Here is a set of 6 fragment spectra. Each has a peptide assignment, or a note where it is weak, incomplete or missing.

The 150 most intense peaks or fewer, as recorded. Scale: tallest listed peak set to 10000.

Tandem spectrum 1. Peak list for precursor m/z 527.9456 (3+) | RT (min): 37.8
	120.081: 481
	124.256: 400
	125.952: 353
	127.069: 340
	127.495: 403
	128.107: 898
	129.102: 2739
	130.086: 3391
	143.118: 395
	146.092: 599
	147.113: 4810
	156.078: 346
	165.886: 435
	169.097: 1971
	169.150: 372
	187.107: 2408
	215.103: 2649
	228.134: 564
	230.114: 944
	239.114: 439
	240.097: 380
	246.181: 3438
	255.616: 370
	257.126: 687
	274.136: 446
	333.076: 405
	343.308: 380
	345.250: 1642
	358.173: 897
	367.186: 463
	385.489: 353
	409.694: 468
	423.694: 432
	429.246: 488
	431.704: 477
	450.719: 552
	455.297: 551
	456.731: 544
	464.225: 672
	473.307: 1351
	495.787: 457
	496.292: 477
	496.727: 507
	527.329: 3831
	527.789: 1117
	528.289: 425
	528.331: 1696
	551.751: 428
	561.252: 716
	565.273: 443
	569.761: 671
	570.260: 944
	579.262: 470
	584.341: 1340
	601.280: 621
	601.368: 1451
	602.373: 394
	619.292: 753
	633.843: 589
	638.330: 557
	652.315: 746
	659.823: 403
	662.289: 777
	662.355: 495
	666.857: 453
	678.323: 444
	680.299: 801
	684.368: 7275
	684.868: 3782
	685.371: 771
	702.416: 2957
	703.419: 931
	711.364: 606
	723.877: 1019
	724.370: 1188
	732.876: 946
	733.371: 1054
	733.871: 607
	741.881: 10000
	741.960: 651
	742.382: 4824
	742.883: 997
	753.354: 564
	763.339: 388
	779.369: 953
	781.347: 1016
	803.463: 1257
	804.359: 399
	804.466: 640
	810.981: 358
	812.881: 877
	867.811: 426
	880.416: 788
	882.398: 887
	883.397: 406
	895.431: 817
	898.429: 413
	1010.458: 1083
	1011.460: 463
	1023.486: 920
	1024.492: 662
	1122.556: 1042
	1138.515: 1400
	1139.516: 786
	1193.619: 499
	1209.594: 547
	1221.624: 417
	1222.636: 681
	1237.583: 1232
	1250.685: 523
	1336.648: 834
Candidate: no confident match

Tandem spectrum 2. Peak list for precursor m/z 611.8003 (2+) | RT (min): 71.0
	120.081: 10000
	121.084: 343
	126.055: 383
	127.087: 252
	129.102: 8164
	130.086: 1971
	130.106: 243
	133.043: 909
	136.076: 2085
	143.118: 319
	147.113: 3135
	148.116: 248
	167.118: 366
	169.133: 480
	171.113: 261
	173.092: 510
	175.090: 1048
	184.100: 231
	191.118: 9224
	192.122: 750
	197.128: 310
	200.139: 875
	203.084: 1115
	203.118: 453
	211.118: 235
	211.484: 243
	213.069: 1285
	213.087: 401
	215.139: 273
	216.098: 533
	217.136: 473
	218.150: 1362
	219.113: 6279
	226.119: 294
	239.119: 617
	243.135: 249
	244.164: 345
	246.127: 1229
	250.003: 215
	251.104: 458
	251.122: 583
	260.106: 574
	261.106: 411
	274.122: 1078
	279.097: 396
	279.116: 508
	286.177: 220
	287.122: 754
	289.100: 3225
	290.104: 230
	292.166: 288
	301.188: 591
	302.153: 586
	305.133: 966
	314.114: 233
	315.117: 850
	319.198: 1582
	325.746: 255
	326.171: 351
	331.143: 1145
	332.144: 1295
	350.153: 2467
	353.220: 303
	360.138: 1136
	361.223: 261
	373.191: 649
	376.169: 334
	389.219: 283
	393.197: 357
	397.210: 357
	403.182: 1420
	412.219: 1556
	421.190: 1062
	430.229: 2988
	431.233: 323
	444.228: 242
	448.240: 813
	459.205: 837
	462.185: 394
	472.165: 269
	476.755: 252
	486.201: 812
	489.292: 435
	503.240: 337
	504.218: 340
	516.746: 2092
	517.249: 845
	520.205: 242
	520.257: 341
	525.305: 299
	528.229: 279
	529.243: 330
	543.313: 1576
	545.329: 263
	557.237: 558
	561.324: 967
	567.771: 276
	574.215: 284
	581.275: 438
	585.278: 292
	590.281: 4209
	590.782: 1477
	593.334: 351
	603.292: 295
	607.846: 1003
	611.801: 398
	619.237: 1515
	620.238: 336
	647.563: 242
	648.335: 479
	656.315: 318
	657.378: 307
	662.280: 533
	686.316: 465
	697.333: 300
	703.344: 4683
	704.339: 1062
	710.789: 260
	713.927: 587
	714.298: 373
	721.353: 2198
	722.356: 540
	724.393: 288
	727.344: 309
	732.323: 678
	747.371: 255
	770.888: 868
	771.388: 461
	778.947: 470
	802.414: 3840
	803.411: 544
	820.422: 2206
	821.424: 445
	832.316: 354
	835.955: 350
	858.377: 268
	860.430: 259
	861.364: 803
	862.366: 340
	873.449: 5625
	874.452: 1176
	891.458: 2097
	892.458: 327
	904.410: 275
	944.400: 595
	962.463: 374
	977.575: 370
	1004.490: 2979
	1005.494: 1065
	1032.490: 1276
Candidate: unidentified

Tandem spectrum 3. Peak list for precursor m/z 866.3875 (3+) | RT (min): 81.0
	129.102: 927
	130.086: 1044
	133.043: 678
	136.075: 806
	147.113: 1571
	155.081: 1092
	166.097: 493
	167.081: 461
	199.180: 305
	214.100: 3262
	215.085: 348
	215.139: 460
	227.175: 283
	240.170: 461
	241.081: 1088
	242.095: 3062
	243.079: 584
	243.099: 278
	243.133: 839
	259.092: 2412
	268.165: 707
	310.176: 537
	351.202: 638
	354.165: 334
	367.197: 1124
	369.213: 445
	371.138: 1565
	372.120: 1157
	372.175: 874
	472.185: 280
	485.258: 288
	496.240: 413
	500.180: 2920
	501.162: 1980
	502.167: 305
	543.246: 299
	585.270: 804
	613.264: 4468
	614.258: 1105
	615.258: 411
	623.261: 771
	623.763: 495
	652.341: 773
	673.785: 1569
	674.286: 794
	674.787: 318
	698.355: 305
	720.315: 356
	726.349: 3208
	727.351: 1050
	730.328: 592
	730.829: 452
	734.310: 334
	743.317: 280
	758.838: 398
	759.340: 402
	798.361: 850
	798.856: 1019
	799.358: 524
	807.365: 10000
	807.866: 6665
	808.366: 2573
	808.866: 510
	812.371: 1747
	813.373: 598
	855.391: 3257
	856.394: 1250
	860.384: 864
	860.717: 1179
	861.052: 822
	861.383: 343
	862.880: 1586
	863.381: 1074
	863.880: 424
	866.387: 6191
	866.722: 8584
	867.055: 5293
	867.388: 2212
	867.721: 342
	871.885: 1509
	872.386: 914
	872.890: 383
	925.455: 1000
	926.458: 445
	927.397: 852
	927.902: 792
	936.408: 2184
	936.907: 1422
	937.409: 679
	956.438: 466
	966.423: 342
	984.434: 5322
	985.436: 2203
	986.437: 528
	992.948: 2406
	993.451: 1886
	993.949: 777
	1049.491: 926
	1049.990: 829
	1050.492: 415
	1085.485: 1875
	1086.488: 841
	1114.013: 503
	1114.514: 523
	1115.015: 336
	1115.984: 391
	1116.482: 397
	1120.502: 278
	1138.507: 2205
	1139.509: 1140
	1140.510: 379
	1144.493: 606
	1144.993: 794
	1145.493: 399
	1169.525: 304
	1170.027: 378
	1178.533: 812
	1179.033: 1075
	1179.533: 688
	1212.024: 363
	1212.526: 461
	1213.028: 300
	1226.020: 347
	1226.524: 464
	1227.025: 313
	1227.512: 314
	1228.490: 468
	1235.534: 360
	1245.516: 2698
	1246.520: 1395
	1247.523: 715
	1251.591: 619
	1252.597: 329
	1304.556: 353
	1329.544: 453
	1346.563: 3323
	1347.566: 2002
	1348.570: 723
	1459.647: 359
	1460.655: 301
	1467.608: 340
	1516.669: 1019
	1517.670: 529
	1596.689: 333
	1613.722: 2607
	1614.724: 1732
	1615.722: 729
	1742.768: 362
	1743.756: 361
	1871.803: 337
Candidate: QMEE(-18.01)LIEEPGLTC(+57.02)C(+57.02)IC(+57.02)REGYK (possible) or QME(-18.01)ELIEEPGLTC(+57.02)C(+57.02)IC(+57.02)REGYK (unlikely)
The doubt is over which residue is modified.
Ions assigned under the best match: 147.113 = y1, 310.176 = y2, 367.197 = y3, 496.240 = y4, 652.341 = y5, 812.371 = y6, 925.455 = y7, 1085.485 = y8, 543.246 = y8²⁺, 1245.516 = y9, 623.261 = y9²⁺, 1346.563 = y10, 673.785 = y10²⁺, 1459.647 = y11, 730.328 = y11²⁺, 1516.669 = y12, 758.838 = y12²⁺, 1613.722 = y13, 807.365 = y13²⁺, 1742.768 = y14, 871.885 = y14²⁺, 1871.803 = y15, 936.408 = y15²⁺, 992.948 = y16²⁺, 1049.491 = y17²⁺, 1169.525 = y19²⁺, 500.180 = b4, 613.264 = b5, 726.349 = b6, 855.391 = b7, 984.434 = b8, 1138.507 = b10, 1251.591 = b11, 1115.984 = b18²⁺, 1144.493 = b19²⁺, 1226.020 = b20²⁺, 129.102 = y1-H2O, 130.086 = y1-NH3, 1228.490 = y9-NH3, 614.258 = y9-H2O²⁺, 1329.544 = y10-NH3, 1596.689 = y13-NH3, 798.361 = y13-H2O²⁺, 798.856 = y13-NH3²⁺, 862.880 = y14-H2O²⁺, 927.397 = y15-H2O²⁺, 242.095 = b2-H2O, 243.079 = b2-NH3, 371.138 = b3-H2O, 372.120 = b3-NH3, 966.423 = b8-H2O, 1120.502 = b10-H2O, 472.185 = a4, 585.270 = a5, 698.355 = a6, 956.438 = a8, 860.384 = precursor-H2O³⁺, 866.387 = precursor³⁺, 155.081 = PG internal, 199.180 = LI-CO internal, 215.139 = LT internal, 227.175 = LI internal, 241.081 = EE(-18.01) internal, 243.133 = IE internal, 259.092 = EE internal, 268.165 = PGL internal, 354.165 = EE(-18.01)L internal, 369.213 = PGLT internal, 372.175 = IEE internal, 485.258 = LIEE internal, 133.043 = imm. C(cam), 136.075 = imm. Y, 243.099 = b2-H2O M+1, 623.763 = y9²⁺ M+1, 674.286 = y10²⁺ M+1, 674.787 = y10²⁺ M+2, 727.351 = b6 M+1, 730.829 = y11²⁺ M+1, 759.340 = y12²⁺ M+1, 799.358 = y13-NH3²⁺ M+1, 807.866 = y13²⁺ M+1, 808.366 = y13²⁺ M+2, 808.866 = y13²⁺ M+3, 813.373 = y6 M+1, 856.394 = b7 M+1, 860.717 = precursor-H2O³⁺ M+1, 861.052 = precursor-H2O³⁺ M+2, 861.383 = precursor-H2O³⁺ M+3, 863.381 = y14-H2O²⁺ M+1, 863.880 = y14-H2O²⁺ M+2, 866.722 = precursor³⁺ M+1, 867.055 = precursor³⁺ M+2, 867.388 = precursor³⁺ M+3, 872.386 = y14²⁺ M+1, 872.890 = y14²⁺ M+2, 926.458 = y7 M+1, 927.902 = y15-H2O²⁺ M+1, 936.907 = y15²⁺ M+1, 937.409 = y15²⁺ M+2, 985.436 = b8 M+1, 986.437 = b8 M+2, 993.451 = y16²⁺ M+1, 993.949 = y16²⁺ M+2, 1049.990 = y17²⁺ M+1, 1050.492 = y17²⁺ M+2, 1086.488 = y8 M+1, 1116.482 = b18²⁺ M+1, 1139.509 = b10 M+1, 1140.510 = b10 M+2, 1144.993 = b19²⁺ M+1, 1145.493 = b19²⁺ M+2, 1170.027 = y19²⁺ M+1, 1226.524 = b20²⁺ M+1, 1227.025 = b20²⁺ M+2, 1246.520 = y9 M+1, 1247.523 = y9 M+2, 1252.597 = b11 M+1, 1347.566 = y10 M+1, 1348.570 = y10 M+2, 1460.655 = y11 M+1, 1517.670 = y12 M+1, 1614.724 = y13 M+1, 1615.722 = y13 M+2

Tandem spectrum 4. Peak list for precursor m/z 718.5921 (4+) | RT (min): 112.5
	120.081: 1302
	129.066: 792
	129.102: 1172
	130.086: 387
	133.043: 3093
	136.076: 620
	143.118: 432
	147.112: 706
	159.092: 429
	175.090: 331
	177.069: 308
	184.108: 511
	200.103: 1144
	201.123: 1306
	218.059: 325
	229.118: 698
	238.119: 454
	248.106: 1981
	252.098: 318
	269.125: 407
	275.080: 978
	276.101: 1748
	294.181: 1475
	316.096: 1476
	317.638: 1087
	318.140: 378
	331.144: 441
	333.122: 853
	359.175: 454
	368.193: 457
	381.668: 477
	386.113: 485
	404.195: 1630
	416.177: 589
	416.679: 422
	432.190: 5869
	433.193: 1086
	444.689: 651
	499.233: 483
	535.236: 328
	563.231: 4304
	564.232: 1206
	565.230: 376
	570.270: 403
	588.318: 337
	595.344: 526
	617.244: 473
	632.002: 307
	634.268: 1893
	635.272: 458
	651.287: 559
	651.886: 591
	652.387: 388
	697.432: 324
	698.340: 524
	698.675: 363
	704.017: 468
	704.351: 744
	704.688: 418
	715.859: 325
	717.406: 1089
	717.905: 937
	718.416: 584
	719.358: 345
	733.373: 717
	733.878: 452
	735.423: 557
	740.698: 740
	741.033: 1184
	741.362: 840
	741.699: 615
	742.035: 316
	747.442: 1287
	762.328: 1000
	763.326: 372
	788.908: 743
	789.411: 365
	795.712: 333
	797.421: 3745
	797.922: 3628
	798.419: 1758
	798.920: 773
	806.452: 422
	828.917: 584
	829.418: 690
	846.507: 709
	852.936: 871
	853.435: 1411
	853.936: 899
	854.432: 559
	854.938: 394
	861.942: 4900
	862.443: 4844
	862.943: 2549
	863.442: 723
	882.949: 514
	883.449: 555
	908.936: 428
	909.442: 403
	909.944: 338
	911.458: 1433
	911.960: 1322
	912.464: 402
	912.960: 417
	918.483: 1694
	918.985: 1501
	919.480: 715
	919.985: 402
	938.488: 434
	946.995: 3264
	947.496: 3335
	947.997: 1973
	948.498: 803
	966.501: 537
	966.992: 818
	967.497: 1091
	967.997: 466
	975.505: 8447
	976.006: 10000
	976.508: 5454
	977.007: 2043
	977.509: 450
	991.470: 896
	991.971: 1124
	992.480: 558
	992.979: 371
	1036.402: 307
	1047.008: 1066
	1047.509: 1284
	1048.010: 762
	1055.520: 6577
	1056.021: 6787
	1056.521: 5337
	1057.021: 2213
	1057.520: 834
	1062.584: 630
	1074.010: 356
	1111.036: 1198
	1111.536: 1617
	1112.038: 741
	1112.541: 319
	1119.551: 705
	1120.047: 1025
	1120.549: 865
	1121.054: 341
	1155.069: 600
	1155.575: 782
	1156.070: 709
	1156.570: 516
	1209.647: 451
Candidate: (+57.02)-M(+15.99)AGVMAQC(+57.02)GGLEC(+57.02)MLNRLAGIRDFK (likely)
Ions assigned: 147.112 = y1, 294.181 = y2, 806.452 = y7, 595.344 = y10²⁺, 651.886 = y11²⁺, 797.421 = y13²⁺, 861.942 = y14²⁺, 918.483 = y15²⁺, 946.995 = y16²⁺, 975.505 = y17²⁺, 1055.520 = y18²⁺, 704.017 = y18³⁺, 1119.551 = y19²⁺, 1155.069 = y20²⁺, 276.101 = b2, 333.122 = b3, 432.190 = b4, 563.231 = b5, 634.268 = b6, 762.328 = b7, 1036.402 = b10, 129.102 = y1-H2O, 130.086 = y1-NH3, 788.908 = y13-NH3²⁺, 852.936 = y14-H2O²⁺, 853.435 = y14-NH3²⁺, 938.488 = y16-NH3²⁺, 966.501 = y17-H2O²⁺, 966.992 = y17-NH3²⁺, 1047.008 = y18-NH3²⁺, 1111.036 = y19-NH3²⁺, 269.125 = b3-CH4SO, 368.193 = b4-CH4SO, 499.233 = b5-CH4SO, 570.270 = b6-CH4SO, 177.069 = a1, 248.106 = a2, 404.195 = a4, 535.236 = a5, 129.066 = AG internal, 200.103 = AQ internal, 218.059 = C(+57.02)G internal, 275.080 = C(+57.02)GG internal, 331.144 = MAQ internal, 359.175 = MLN internal, 120.081 = imm. F, 133.043 = imm. C(cam), 433.193 = b4 M+1, 564.232 = b5 M+1, 565.230 = b5 M+2, 635.272 = b6 M+1, 652.387 = y11²⁺ M+1, 704.351 = y18³⁺ M+1, 704.688 = y18³⁺ M+2, 763.326 = b7 M+1, 789.411 = y13-NH3²⁺ M+1, 797.922 = y13²⁺ M+1, 798.419 = y13²⁺ M+2, 798.920 = y13²⁺ M+3, 853.936 = y14-NH3²⁺ M+1, 854.432 = y14-NH3²⁺ M+2, 854.938 = y14-NH3²⁺ M+3, 862.443 = y14²⁺ M+1, 862.943 = y14²⁺ M+2, 863.442 = y14²⁺ M+3, 918.985 = y15²⁺ M+1, 919.480 = y15²⁺ M+2, 919.985 = y15²⁺ M+3, 947.496 = y16²⁺ M+1, 947.997 = y16²⁺ M+2, 948.498 = y16²⁺ M+3, 967.497 = y17-NH3²⁺ M+1, 967.997 = y17-NH3²⁺ M+2, 976.006 = y17²⁺ M+1, 976.508 = y17²⁺ M+2, 977.007 = y17²⁺ M+3, 1047.509 = y18-NH3²⁺ M+1, 1048.010 = y18-NH3²⁺ M+2, 1056.021 = y18²⁺ M+1, 1056.521 = y18²⁺ M+2, 1057.021 = y18²⁺ M+3, 1111.536 = y19-NH3²⁺ M+1, 1112.038 = y19-NH3²⁺ M+2, 1112.541 = y19-NH3²⁺ M+3, 1120.047 = y19²⁺ M+1, 1120.549 = y19²⁺ M+2, 1121.054 = y19²⁺ M+3, 1155.575 = y20²⁺ M+1, 1156.070 = y20²⁺ M+2, 1156.570 = y20²⁺ M+3

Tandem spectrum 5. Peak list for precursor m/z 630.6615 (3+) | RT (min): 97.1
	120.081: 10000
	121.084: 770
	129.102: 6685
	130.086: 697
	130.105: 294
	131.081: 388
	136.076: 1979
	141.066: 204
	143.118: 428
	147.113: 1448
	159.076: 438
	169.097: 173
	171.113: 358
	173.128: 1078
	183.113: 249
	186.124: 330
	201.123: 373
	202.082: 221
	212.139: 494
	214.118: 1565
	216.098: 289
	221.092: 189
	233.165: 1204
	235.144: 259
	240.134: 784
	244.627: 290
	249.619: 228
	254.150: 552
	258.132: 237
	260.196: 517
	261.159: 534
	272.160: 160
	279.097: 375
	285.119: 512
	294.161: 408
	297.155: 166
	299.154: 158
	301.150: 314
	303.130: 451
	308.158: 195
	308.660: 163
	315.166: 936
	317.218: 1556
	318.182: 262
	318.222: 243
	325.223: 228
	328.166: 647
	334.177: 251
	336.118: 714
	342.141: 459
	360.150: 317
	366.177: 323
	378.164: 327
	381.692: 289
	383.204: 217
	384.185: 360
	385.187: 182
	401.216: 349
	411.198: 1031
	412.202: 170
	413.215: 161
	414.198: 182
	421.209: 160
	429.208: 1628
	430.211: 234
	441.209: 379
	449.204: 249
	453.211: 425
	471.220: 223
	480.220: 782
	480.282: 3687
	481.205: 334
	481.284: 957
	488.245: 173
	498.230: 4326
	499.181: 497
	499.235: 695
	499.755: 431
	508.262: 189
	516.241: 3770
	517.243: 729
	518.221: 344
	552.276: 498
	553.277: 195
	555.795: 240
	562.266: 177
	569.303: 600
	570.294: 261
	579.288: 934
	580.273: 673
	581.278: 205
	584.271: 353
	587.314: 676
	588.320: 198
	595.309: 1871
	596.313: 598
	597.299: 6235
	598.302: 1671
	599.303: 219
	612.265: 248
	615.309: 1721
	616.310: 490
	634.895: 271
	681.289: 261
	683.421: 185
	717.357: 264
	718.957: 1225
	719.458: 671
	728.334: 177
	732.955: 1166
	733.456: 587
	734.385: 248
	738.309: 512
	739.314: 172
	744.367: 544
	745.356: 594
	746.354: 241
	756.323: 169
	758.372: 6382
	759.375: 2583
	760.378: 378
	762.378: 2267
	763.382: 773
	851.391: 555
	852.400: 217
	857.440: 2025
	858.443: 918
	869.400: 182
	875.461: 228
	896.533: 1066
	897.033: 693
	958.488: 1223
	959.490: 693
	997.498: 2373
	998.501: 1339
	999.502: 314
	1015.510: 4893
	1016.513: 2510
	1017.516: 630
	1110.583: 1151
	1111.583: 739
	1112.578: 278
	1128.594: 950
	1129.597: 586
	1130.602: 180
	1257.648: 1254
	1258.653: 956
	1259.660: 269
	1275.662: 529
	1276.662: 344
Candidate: (+57.02)-VGTNSVFLGTVYDYGIK (likely)
Ions assigned: 147.113 = y1, 260.196 = y2, 317.218 = y3, 480.282 = y4, 595.309 = y5, 758.372 = y6, 857.440 = y7, 958.488 = y8, 1015.510 = y9, 508.262 = y9²⁺, 1128.594 = y10, 1275.662 = y11, 214.118 = b2, 315.166 = b3, 429.208 = b4, 516.241 = b5, 615.309 = b6, 762.378 = b7, 875.461 = b8, 130.086 = y1-NH3, 997.498 = y9-H2O, 1110.583 = y10-H2O, 555.795 = y10-H2O²⁺, 1257.648 = y11-H2O, 297.155 = b3-H2O, 411.198 = b4-H2O, 498.230 = b5-H2O, 597.299 = b6-H2O, 744.367 = b7-H2O, 745.356 = b7-NH3, 129.102 = a1, 186.124 = a2, 401.216 = a4, 488.245 = a5, 587.314 = a6, 734.385 = a7, 131.081 = GT-CO internal, 141.066 = GT-H2O internal, 143.118 = LG-CO internal, 159.076 = GT internal, 171.113 = LG internal, 173.128 = TV-CO internal, 183.113 = TV-H2O internal, 201.123 = TV internal, 202.082 = NS internal, 216.098 = TN internal, 221.092 = YG internal, 233.165 = FL-CO internal, 254.150 = LGT-H2O internal, 261.159 = FL internal, 272.160 = LGT internal, 279.097 = YD internal, 285.119 = TNS-H2O internal, 301.150 = NSV internal, 303.130 = TNS internal, 318.182 = FLG internal, 334.177 = SVF internal, 336.118 = DYG internal, 360.150 = GTNS internal, 378.164 = VYD internal, 421.209 = GTVY internal, 449.204 = DYGI internal, 499.181 = YDYG internal, 120.081 = imm. F, 136.076 = imm. Y, 121.084 = imm. F M+1, 130.105 = a1 M+1, 318.222 = y3 M+1, 412.202 = b4-H2O M+1, 430.211 = b4 M+1, 481.284 = y4 M+1, 499.235 = b5-H2O M+1, 517.243 = b5 M+1, 588.320 = a6 M+1, 596.313 = y5 M+1, 598.302 = b6-H2O M+1, 599.303 = b6-H2O M+2, 616.310 = b6 M+1, 746.354 = b7-NH3 M+1, 759.375 = y6 M+1, 760.378 = y6 M+2, 763.382 = b7 M+1, 858.443 = y7 M+1, 959.490 = y8 M+1, 998.501 = y9-H2O M+1, 999.502 = y9-H2O M+2, 1016.513 = y9 M+1, 1017.516 = y9 M+2, 1111.583 = y10-H2O M+1, 1112.578 = y10-H2O M+2, 1129.597 = y10 M+1, 1130.602 = y10 M+2, 1258.653 = y11-H2O M+1, 1259.660 = y11-H2O M+2, 1276.662 = y11 M+1

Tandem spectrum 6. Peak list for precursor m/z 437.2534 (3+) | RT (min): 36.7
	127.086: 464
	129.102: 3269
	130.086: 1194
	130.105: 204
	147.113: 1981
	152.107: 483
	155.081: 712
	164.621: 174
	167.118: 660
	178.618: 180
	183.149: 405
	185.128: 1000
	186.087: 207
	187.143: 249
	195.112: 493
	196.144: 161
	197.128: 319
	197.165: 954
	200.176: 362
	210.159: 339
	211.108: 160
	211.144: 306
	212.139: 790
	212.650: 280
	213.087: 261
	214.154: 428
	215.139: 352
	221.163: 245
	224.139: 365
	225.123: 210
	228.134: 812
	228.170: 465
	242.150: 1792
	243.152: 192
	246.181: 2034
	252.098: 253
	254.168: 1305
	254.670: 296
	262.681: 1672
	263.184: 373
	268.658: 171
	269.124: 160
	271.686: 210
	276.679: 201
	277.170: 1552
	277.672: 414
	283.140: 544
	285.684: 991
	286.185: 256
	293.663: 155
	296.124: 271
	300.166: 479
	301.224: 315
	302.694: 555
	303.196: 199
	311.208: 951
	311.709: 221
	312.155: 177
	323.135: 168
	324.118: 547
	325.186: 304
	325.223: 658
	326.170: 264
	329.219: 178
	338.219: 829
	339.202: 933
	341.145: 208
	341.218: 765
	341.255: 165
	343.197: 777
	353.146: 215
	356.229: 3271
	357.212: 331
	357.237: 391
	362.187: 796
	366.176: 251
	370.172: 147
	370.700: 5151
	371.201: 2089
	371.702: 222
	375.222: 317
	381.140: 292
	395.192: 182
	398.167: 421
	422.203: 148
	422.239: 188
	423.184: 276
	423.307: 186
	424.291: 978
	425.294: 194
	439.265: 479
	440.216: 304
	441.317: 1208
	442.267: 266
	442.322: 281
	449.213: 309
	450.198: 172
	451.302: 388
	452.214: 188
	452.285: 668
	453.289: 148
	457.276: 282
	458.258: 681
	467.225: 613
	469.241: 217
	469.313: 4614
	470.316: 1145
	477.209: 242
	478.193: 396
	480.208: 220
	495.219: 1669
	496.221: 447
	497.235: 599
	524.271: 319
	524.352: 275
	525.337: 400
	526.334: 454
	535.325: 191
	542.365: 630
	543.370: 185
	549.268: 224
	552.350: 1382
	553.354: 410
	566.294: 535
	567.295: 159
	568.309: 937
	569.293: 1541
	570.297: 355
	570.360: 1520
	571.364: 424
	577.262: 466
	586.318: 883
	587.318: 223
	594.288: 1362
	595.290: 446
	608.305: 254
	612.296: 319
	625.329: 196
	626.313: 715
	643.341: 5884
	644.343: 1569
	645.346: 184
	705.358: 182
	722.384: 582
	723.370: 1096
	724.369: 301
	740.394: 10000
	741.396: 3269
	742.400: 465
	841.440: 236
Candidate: KVQLTPGQT(-18.01)EVK (probable) or KVQLTPGQTE(-18.01)VK (unlikely)
The doubt is over which residue is modified.
Calculated mass: 1308.7402 Da
Ions assigned under the best match: 147.113 = y1, 246.181 = y2, 375.222 = y3, 458.258 = y4, 586.318 = y5, 293.663 = y5²⁺, 643.341 = y6, 740.394 = y7, 370.700 = y7²⁺, 841.440 = y8, 228.170 = b2, 356.229 = b3, 178.618 = b3²⁺, 469.313 = b4, 570.360 = b5, 285.684 = b5²⁺, 129.102 = y1-H2O, 130.086 = y1-NH3, 357.212 = y3-H2O, 568.309 = y5-H2O, 569.293 = y5-NH3, 625.329 = y6-H2O, 626.313 = y6-NH3, 722.384 = y7-H2O, 723.370 = y7-NH3, 362.187 = y7-NH3²⁺, 210.159 = b2-H2O, 211.144 = b2-NH3, 338.219 = b3-H2O, 339.202 = b3-NH3, 451.302 = b4-H2O, 452.285 = b4-NH3, 552.350 = b5-H2O, 276.679 = b5-H2O²⁺, 277.170 = b5-NH3²⁺, 200.176 = a2, 441.317 = a4, 542.365 = a5, 127.086 = PG-CO internal, 155.081 = PG internal, 186.087 = GQ internal, 187.143 = LT-CO internal, 197.128 = LT-H2O internal, 213.087 = T(-18.01)E internal, 214.154 = QL-CO internal, 215.139 = LT internal, 228.134 = VQ internal, 242.150 = QL internal, 269.124 = GQT(-18.01) internal, 283.140 = PGQ internal, 312.155 = T(-18.01)EV internal, 323.135 = QT(-18.01)E-H2O internal, 325.186 = QLT-H2O internal, 341.145 = QT(-18.01)E internal, 341.218 = VQL internal, 343.197 = QLT internal, 366.176 = PGQT(-18.01) internal, 398.167 = GQT(-18.01)E internal, 440.216 = QT(-18.01)EV internal, 442.267 = VQLT internal, 495.219 = PGQT(-18.01)E internal, 594.288 = PGQT(-18.01)EV internal, 130.105 = y1-H2O M+1, 243.152 = QL internal M+1, 277.672 = b5-NH3²⁺ M+1, 286.185 = b5²⁺ M+1, 371.201 = y7²⁺ M+1, 371.702 = y7²⁺ M+2, 442.322 = a4 M+1, 453.289 = b4-NH3 M+1, 470.316 = b4 M+1, 496.221 = PGQT(-18.01)E internal M+1, 543.370 = a5 M+1, 553.354 = b5-H2O M+1, 570.297 = y5-NH3 M+1, 571.364 = b5 M+1, 587.318 = y5 M+1, 595.290 = PGQT(-18.01)EV internal M+1, 644.343 = y6 M+1, 645.346 = y6 M+2, 724.369 = y7-NH3 M+1, 741.396 = y7 M+1, 742.400 = y7 M+2

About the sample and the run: Proteins were digested with trypsin. Instrument and fragmentation method: Orbitrap Exploris 480, HCD.